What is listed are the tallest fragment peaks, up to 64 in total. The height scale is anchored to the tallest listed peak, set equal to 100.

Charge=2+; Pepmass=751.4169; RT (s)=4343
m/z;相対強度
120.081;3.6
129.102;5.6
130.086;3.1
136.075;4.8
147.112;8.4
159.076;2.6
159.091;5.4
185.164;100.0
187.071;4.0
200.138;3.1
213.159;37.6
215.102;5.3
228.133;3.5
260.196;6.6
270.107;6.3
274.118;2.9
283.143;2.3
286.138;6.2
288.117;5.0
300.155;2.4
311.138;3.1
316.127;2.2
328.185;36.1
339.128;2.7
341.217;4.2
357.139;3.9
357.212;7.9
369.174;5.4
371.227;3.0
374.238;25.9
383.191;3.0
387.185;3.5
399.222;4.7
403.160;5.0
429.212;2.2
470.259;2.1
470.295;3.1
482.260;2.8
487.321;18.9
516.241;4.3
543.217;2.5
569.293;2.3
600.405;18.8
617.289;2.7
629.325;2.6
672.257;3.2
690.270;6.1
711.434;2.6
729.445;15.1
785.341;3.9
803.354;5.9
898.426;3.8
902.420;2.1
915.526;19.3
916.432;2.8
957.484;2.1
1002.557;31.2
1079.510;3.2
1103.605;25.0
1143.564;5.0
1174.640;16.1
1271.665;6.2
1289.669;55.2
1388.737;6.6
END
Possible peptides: {"IVDATSWELLNLK": "firm, 99%"}
Modifications: none; Precursor error: +0.3 ppm; Intensity explained: 88%; Cleavages seen: 12 of 12; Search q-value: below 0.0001; Measured neutral mass: 1500.819 Da; Stretches of unproven order: none
Assignments:
| m/z | ion |
|---|---|
| 147.112 | y1 +K |
| 260.196 | y2 +L |
| 374.238 | y3 +N |
| 487.321 | y4 +L |
| 600.405 | y5 +L |
| 729.445 | y6 +E |
| 915.526 | y7 +W |
| 1002.557 | y8 +S |
| 1103.605 | y9 +T |
| 1174.640 | y10 +A |
| 1289.669 | y11 +D |
| 1388.737 | y12 +V |
| 213.159 | b2 +IV |
| 328.185 | b3 +D |
| 399.222 | b4 +A |
| 902.420 | b8 |
| 129.102 | y1-H2O |
| 130.086 | y1-NH3 |
| 357.212 | y3-NH3 |
| 470.295 | y4-NH3 |
| 711.434 | y6-H2O |
| 1271.665 | y11-H2O |
| 482.260 | b5-H2O |
| 569.293 | b6-H2O |
| 185.164 | a2 |
| 371.227 | a4 |
| 159.076 | internal-DA-CO |
| 187.071 | internal-DA |
| 200.138 | internal-LN-CO |
| 215.102 | internal-VD |
| 228.133 | internal-LN |
| 270.107 | internal-DAT-H2O |
| 274.118 | internal-SW |
| 286.138 | internal-VDA |
| 288.117 | internal-DAT |
| 316.127 | internal-WE |
| 341.217 | internal-LLN |
| 387.185 | internal-VDAT |
| 403.160 | internal-SWE |
| 429.212 | internal-WEL |
| 470.259 | internal-ELLN |
| 516.241 | internal-SWEL |
| 159.091 | imm(W) |

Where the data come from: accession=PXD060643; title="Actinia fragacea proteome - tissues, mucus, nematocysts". In terms of species, the sample is from Actinia fragacea. Sample details: material: nematocysts; extract: SDT buffer protein extract, trypsin digest. Digestion of the proteins employed trypsin. Instrument used: Q Exactive HF.